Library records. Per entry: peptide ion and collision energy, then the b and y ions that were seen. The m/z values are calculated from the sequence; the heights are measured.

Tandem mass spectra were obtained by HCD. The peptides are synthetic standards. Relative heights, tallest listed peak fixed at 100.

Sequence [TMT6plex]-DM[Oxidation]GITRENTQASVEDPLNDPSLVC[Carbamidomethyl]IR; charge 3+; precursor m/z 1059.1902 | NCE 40
[
* 175.119 : 12 = y1
* 288.203 : 3 = y2
* 345.197 : 11 = b1
* 448.234 : 4 = y3
* 547.302 : 3 = y4
* 642.342 : 2 = y11++
* 660.386 : 2 = y5
* 662.338 : 2 = b4
* 696.343 : 2 = b10++
* 699.856 : 6 = y12++
* 731.862 : 1 = b11++
* 747.418 : 2 = y6
* 763.386 : 1 = b5
* 775.378 : 2 = b12++
* 844.471 : 100 = y7
* 857.427 : 5 = y15++
* 889.433 : 1 = b14++
* 946.947 : 4 = b15++
* 959.498 : 3 = y8
* 1073.541 : 4 = y9
* 1186.625 : 2 = y10
* 1283.678 : 22 = y11
* 1398.705 : 2 = y12
]

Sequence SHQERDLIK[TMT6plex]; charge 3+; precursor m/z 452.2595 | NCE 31
[
* 225.098 : 39 = b2
* 319.654 : 2 = b5++
* 353.157 : 3 = b3
* 376.276 : 24 = y1
* 377.167 : 12 = b6++
* 433.709 : 5 = b7++
* 437.290 : 8 = y5++
* 482.199 : 1 = b4
* 489.360 : 12 = y2
* 501.811 : 20 = y6++
* 565.840 : 100 = y7++
* 602.444 : 6 = y3
* 634.370 : 3 = y8++
* 717.471 : 3 = y4
* 753.327 : 2 = b6
* 866.411 : 3 = b7
]

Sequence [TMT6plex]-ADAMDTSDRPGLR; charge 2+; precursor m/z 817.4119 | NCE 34
[
* 175.119 : 31 = y1
* 288.203 : 3 = y2
* 301.207 : 21 = b1
* 416.234 : 96 = b2
* 442.277 : 83 = y4
* 451.246 : 16 = y8++
* 487.271 : 20 = b3
* 596.777 : 13 = b9++
* 598.378 : 97 = y5
* 609.798 : 56 = y11++
* 618.312 : 17 = b4
* 713.405 : 3 = y6
* 730.356 : 27 = b12++
* 733.339 : 100 = b5
* 834.386 : 9 = b6
* 901.485 : 32 = y8
* 1036.445 : 71 = b8
* 1192.547 : 6 = b9
* 1218.590 : 8 = y11
* 1459.705 : 4 = b12
]

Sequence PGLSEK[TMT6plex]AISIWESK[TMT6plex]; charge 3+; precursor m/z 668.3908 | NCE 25
[
* 155.081 : 6 = b2
* 268.166 : 10 = b3
* 376.276 : 40 = y1
* 389.718 : 9 = y4++
* 421.253 : 20 = b6++
* 456.771 : 77 = b7++
* 463.308 : 49 = y2
* 513.313 : 99 = b8++
* 556.829 : 67 = b9++
* 592.350 : 63 = y3
* 613.371 : 33 = b10++
* 706.411 : 29 = b11++
* 760.466 : 11 = y9++
* 770.932 : 35 = b12++
* 778.430 : 100 = y4
* 841.498 : 9 = b6
* 868.503 : 13 = y11++
* 891.514 : 28 = y5
* 925.045 : 21 = y12++
* 978.546 : 95 = y6
]

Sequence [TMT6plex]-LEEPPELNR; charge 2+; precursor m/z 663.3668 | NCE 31
[
* 175.119 : 23 = y1
* 343.254 : 22 = b1
* 402.246 : 29 = y3
* 472.297 : 31 = b2
* 601.339 : 96 = b3
* 628.341 : 4 = y5
* 698.392 : 11 = b4
* 725.394 : 100 = y6
* 854.437 : 22 = y7
* 924.488 : 42 = b6
* 983.479 : 27 = y8
* 1037.572 : 13 = b7
* 1151.615 : 15 = b8
]

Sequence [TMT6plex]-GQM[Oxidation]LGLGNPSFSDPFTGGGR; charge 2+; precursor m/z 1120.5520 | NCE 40
[
* 175.119 : 4 = y1
* 287.192 : 7 = b1
* 289.162 : 1 = y3
* 346.183 : 7 = y4
* 415.250 : 13 = b2
* 447.231 : 3 = y5
* 562.286 : 3 = b3
* 691.352 : 100 = y7
* 732.391 : 2 = b5
* 806.379 : 1 = y8
* 1016.540 : 2 = b8
* 1040.480 : 1 = y10
* 1224.564 : 5 = y12
* 1395.629 : 3 = y14
* 1565.734 : 2 = y16
]

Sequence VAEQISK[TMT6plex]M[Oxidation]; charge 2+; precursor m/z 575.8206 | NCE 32
[
* 166.053 : 26 = y1
* 171.113 : 21 = b2
* 300.155 : 10 = b3
* 362.217 : 5 = y4++
* 426.247 : 3 = y5++
* 428.214 : 18 = b4
* 523.311 : 15 = y2
* 541.298 : 5 = b5
* 610.343 : 100 = y3
* 723.427 : 47 = y4
* 851.486 : 14 = y5
* 980.528 : 9 = y6
* 1051.566 : 4 = y7
]

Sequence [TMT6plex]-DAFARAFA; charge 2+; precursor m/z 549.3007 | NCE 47
[
* 237.123 : 23 = y2
* 345.197 : 52 = b1
* 395.724 : 28 = b5++
* 416.234 : 82 = b2
* 464.262 : 14 = y4
* 535.299 : 38 = y5
* 563.303 : 100 = b3
* 634.340 : 37 = b4
* 682.367 : 29 = y6
* 753.404 : 44 = y7
]

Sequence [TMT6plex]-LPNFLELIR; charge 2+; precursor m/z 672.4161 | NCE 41
[
* 175.119 : 81 = y1
* 288.203 : 10 = y2
* 343.254 : 84 = b1
* 401.287 : 33 = y3
* 440.307 : 2 = b2
* 501.293 : 1 = y8++
* 530.330 : 10 = y4
* 554.350 : 35 = b3
* 643.414 : 9 = y5
* 701.418 : 46 = b4
* 790.482 : 11 = y6
* 814.502 : 15 = b5
* 904.525 : 11 = y7
* 943.545 : 36 = b6
* 1001.578 : 100 = y8
* 1056.629 : 8 = b7
]

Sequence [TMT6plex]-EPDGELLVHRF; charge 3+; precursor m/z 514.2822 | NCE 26
[
* 230.127 : 11 = y3++
* 279.661 : 22 = y4++
* 322.187 : 11 = y2
* 336.203 : 29 = y5++
* 359.213 : 11 = b1
* 392.745 : 30 = y6++
* 457.266 : 2 = y7++
* 459.246 : 84 = y3
* 485.777 : 17 = y8++
* 558.315 : 100 = y4
* 571.292 : 22 = b3
* 591.817 : 3 = y10++
* 610.330 : 5 = b9++
* 628.314 : 21 = b4
* 671.399 : 55 = y5
* 688.380 : 1 = b10++
* 757.357 : 89 = b5
* 784.483 : 12 = y6
* 870.441 : 51 = b6
* 983.525 : 13 = b7
* 1082.593 : 2 = b8
]

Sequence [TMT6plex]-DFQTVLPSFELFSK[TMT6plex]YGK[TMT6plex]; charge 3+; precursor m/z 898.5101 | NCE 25
[
* 345.197 : 33 = b1
* 376.276 : 10 = y1
* 433.297 : 25 = y2
* 477.313 : 8 = y4++
* 492.266 : 17 = b2
* 520.829 : 17 = y5++
* 594.363 : 20 = y6++
* 596.361 : 31 = y3
* 620.324 : 27 = b3
* 650.905 : 29 = y7++
* 715.426 : 6 = y8++
* 721.372 : 29 = b4
* 788.961 : 6 = y9++
* 820.440 : 54 = b5
* 832.477 : 5 = y10++
* 881.003 : 100 = y11++
]

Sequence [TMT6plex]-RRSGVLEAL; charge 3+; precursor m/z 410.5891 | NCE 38
[
* 132.102 : 90 = y1
* 203.139 : 21 = y2
* 271.690 : 5 = b2++
* 315.206 : 2 = b3++
* 343.717 : 21 = b4++
* 386.271 : 3 = b1
* 393.251 : 49 = b5++
* 449.793 : 41 = b6++
* 514.314 : 100 = b7++
* 549.833 : 6 = b8++
* 785.494 : 2 = b5
]

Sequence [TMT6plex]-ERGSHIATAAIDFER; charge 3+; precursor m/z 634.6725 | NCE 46
[
* 175.119 : 100 = y1
* 226.119 : 29 = y3++
* 258.161 : 7 = b2++
* 286.671 : 6 = b3++
* 304.162 : 9 = y2
* 330.187 : 12 = b4++
* 359.213 : 14 = b1
* 398.717 : 78 = b5++
* 451.230 : 83 = y3
* 455.259 : 32 = b6++
* 490.777 : 31 = b7++
* 515.314 : 4 = b2
* 541.301 : 18 = b8++
* 566.257 : 11 = y4
* 572.335 : 4 = b3
* 576.820 : 17 = b9++
* 612.338 : 11 = b10++
* 659.367 : 14 = b4
* 679.341 : 6 = y5
* 726.394 : 4 = b12++
* 750.378 : 11 = y6
* 796.426 : 23 = b5
* 821.415 : 8 = y7
* 909.510 : 2 = b6
* 922.463 : 10 = y8
* 993.500 : 13 = y9
* 1106.584 : 2 = y10
]

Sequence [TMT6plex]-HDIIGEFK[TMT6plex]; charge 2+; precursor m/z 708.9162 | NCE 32
[
* 367.229 : 5 = b1
* 376.276 : 5 = y1
* 482.256 : 15 = b2
* 523.344 : 6 = y2
* 595.340 : 10 = b3
* 652.387 : 1 = y3
* 709.408 : 100 = y4
* 765.446 : 1 = b5
* 822.492 : 6 = y5
* 894.488 : 3 = b6
* 935.576 : 7 = y6
* 1041.557 : 2 = b7
* 1050.603 : 6 = y7
]